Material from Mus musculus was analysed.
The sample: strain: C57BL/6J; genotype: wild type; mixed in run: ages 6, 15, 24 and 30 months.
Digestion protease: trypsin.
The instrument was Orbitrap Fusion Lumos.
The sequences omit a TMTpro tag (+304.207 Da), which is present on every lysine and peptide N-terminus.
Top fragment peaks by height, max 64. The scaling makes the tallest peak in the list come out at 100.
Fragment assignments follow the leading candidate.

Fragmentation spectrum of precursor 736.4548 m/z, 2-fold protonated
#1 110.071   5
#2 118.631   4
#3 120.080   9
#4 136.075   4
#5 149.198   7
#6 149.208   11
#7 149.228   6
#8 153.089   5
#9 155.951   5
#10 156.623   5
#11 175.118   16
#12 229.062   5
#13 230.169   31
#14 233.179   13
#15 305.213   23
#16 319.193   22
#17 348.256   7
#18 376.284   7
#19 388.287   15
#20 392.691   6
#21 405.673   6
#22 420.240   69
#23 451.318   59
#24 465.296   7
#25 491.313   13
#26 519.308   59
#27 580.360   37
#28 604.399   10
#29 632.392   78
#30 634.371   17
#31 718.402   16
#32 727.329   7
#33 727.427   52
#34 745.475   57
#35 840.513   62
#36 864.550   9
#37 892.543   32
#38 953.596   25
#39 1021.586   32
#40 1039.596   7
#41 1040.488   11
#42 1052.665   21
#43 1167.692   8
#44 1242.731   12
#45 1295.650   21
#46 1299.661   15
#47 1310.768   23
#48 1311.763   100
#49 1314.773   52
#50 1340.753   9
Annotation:
451.318: y1+
580.360: y2+
727.427: y3+
840.513: y4+
953.596: y5+
1052.665: y6+
420.240: b1+
519.308: b2+
632.392: b3+
745.475: b4+
892.543: b5+
1021.586: b6+
491.313: a2+
604.399: a3+
864.550: a5+
120.080: imm(F)
305.213: whole tag
Sequences that fit:
  DVILFEK	near certain
Mass error: +0.5 ppm | Matched intensity: 57% | Cleavages seen: 6 of 6 | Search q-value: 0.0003 | From protein: Plasminogen (Plg, P20918) | Taxon: Mus musculus